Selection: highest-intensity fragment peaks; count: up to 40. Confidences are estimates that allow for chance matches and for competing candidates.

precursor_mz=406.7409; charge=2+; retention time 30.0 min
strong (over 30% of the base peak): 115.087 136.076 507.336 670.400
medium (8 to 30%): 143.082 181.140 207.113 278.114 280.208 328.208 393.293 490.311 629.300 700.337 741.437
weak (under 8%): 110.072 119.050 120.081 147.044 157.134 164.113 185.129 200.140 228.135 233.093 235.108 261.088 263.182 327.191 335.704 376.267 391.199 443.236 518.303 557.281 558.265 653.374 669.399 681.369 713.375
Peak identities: 181.140 y(1) +R[+6.0201], 280.208 y(2) +V, 393.293 y(3) +L, 507.336 y(4) +N, 670.400 y(5) +Y, 335.704 y(5)(2+), 741.437 y(6) +A, 143.082 b(2) +AA, 164.113 y(1)-17, 263.182 y(2)-17, 376.267 y(3)-17, 490.311 y(4)-17, 653.374 y(5)-17, 327.191 y(5)-17(2+), 115.087 a(2), 200.140 int(NL-28), 207.113 int(AY-28), 228.135 int(NL), 235.108 int(AY), 278.114 int(YN), 391.199 int(YNL), 136.076 Imm-Y
Match: AAYNLVR[+6.0201]
Match probability: 99%
PTMs: a heavy SILAC label on R7; Formula: C30[13C]6H59N11O10; Theoretical neutral mass: 811.4648 Da; Share of listed intensity explained: 86%; Cleavages seen: 6 of 6; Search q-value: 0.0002; Protein: Coactosin-like protein (COTL1, Q14019); Location: 12-18; Residues the ladder does not order: none

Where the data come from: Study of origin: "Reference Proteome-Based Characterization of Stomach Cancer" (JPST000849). This sample is of Homo sapiens origin. The proteins were cleaved with trypsin. Fragmentation by HCD; spectra measured on Q Exactive.